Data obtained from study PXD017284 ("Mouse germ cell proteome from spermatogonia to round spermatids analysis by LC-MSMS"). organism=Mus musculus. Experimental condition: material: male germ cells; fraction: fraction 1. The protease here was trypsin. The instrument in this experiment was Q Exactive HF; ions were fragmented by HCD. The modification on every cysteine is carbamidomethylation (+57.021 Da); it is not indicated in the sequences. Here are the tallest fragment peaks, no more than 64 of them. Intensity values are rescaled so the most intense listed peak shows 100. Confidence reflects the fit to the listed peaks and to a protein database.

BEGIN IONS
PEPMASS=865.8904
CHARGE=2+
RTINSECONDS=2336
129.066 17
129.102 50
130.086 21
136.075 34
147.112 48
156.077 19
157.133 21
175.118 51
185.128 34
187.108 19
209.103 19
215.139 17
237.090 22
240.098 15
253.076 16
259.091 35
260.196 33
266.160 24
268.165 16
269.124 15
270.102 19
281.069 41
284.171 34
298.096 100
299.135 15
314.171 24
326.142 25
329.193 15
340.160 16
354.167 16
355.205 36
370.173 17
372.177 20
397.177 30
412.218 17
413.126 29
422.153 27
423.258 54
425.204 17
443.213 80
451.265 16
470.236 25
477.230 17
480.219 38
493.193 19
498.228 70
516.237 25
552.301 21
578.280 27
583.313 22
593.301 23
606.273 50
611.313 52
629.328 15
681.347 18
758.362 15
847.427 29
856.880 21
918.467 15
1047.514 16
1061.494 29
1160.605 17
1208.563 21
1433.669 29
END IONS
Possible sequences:
  CHDGTLEFTSIDAHK (prob. 99%)
Molecular formula: C73H111N21O26S
Precursor error: -3.9 ppm
Bond coverage: 10 of 14
Source protein: Serine/threonine-protein kinase VRK1 (Vrk1, Q80X41)
Residues: 220-234
Protein's organism: Mus musculus
Measured neutral mass: 1729.766 Da
Residues whose order the peaks leave open: C1-H2, G4-T5, F8-S10
Peak identities: 129.102: y1-18, 130.086: y1-17, 147.112: y1, 266.160: y2-18, 270.102: a2, 284.171: y2, 298.096: b2, 355.205: y3, 413.126: b3, 470.236: y4, 583.313: y5, 856.880: prec-18^2+, 918.467: y8, 1047.514: y9, 1160.605: y10, 1433.669: y13